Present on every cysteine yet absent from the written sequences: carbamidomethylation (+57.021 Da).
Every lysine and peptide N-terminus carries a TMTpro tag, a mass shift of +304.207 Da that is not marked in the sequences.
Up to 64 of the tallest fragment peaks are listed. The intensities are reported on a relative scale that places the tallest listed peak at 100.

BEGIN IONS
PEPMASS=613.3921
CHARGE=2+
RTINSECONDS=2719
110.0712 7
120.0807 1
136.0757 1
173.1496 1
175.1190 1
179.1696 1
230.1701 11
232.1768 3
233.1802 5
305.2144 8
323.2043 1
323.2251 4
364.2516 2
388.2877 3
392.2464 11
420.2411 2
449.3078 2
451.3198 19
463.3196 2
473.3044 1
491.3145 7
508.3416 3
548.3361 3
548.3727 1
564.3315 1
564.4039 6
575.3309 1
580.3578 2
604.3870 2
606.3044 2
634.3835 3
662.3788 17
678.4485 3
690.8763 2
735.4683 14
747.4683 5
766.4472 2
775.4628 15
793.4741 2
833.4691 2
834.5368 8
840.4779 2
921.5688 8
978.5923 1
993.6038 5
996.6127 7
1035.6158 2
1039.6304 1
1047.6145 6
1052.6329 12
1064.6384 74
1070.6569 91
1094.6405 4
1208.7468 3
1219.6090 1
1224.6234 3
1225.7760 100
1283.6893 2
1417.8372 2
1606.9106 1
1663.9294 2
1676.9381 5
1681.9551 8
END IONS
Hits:
1. GVSGLGK, probability 80%
Measured neutral mass: 1224.770 Da
Matched peaks: {"precursor": 1225.78, "y1": 451.32, "b6": 775.46, "tag ion": 305.21, "y2-17": 491.31, "y5-18": 747.47, "y2": 508.34, "y4": 678.45, "b3": 548.34, "precursor-18^2": 604.39}

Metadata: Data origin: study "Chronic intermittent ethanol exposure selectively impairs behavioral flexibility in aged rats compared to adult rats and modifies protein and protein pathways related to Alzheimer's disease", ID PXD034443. Taxon: Rattus norvegicus. Sample conditions: material: hippocampus; time: young adult (8 weeks old at start); tmt mix: ethanol gavage and water gavage rats; fraction: 10. Proteins were proteolysed with trypsin. The spectra were recorded on Q Exactive HF.